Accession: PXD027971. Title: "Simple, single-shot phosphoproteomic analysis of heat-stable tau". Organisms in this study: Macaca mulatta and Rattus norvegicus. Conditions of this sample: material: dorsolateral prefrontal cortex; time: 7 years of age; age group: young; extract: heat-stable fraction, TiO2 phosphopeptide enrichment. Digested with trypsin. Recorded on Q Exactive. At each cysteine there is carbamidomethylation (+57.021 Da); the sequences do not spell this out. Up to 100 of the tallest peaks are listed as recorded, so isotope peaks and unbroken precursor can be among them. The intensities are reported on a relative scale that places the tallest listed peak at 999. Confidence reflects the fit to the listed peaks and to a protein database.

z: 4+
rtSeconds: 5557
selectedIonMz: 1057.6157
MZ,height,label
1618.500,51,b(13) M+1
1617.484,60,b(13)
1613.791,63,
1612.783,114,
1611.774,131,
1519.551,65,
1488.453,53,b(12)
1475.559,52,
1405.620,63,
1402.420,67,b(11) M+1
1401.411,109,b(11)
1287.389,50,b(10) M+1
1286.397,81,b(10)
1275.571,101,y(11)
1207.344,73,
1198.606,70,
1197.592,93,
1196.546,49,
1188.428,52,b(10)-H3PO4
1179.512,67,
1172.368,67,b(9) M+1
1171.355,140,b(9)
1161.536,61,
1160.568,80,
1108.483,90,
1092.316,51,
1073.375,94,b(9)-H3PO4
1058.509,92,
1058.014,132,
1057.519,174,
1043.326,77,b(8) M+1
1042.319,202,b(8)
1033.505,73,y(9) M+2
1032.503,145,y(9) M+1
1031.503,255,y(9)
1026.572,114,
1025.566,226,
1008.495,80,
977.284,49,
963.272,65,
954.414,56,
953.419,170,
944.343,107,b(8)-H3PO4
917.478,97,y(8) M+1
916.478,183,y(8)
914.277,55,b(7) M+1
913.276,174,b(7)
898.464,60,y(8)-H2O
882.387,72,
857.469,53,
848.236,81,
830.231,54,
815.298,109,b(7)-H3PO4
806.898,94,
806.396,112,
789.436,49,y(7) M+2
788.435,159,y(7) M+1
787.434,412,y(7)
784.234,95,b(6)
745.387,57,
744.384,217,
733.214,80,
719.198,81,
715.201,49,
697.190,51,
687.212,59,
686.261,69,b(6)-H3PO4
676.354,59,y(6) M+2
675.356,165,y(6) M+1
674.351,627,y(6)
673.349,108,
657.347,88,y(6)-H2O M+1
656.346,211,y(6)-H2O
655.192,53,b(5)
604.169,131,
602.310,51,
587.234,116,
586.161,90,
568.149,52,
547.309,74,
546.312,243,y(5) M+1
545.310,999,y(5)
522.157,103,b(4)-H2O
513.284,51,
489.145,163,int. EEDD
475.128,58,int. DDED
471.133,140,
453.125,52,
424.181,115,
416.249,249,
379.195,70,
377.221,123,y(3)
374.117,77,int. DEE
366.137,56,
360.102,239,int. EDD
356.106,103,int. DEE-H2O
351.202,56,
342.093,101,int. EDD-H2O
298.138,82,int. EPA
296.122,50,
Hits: {"KEDS(ph)DEEEEDDSEEDDEDDEDEDEDEDEIEPAVMK": "near certain"}
PTMs: phosphorylation on S4; Molecular formula: C160H236N37O93PS; Precursor error: +0.1 ppm; Share of listed intensity explained: 58%; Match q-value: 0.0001